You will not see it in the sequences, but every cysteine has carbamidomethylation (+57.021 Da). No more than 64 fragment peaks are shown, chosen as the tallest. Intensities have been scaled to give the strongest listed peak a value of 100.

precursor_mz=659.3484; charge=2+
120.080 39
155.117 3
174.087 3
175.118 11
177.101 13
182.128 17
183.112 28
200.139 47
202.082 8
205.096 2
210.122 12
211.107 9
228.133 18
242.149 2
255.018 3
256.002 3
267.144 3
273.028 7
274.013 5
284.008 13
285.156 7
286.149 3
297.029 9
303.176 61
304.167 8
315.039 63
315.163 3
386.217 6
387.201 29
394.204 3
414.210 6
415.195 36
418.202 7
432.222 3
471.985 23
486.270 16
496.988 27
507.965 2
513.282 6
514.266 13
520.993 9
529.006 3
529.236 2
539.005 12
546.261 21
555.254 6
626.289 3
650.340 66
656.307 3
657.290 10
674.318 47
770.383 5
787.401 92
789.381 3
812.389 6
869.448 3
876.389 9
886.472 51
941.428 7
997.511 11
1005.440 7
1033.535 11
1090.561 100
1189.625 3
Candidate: QVGFVLQQDQR 99%
Modifications: none
Chemical formula: C57H92N18O18
Calculated mass: 1316.6837 Da
Precursor error: -1.1 ppm
Organism: Homo sapiens
Neutral mass: 1316.682 Da
Interpreted peaks:
| m/z | ion |
|---|---|
| 120.08 | F immonium |
| 175.12 | y1 |
| 177.10 | int GF-CO |
| 200.14 | a2 |
| 205.10 | int GF |
| 210.12 | b2-H2O |
| 211.11 | b2-NH3 |
| 228.13 | b2 |
| 242.15 | int LQ |
| 267.14 | b3-H2O |
| 285.16 | b3 |
| 286.15 | y2-NH3 |
| 303.18 | y2 |
| 304.17 | int VGF |
| 394.20 | y6++ |
| 414.21 | b4-H2O |
| 415.20 | b4-NH3 |
| 418.20 | y3 |
| 432.22 | b4 |
| 513.28 | b5-H2O |
| 514.27 | b5-NH3 |
| 529.24 | y4-NH3 |
| 546.26 | y4 |
| 650.34 | precursor-H2O++ |
| 656.31 | y5-H2O |
| 657.29 | y5-NH3 |
| 674.32 | y5 |
| 770.38 | y6-NH3 |
| 787.40 | y6 |
| 869.45 | y7-NH3 |
| 886.47 | y7 |
| 997.51 | b9-H2O |
| 1033.54 | y8 |
| 1090.56 | y9 |
| 1189.63 | y10 |

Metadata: The sample under study is from Homo sapiens. The peptide ions were fragmented by HCD.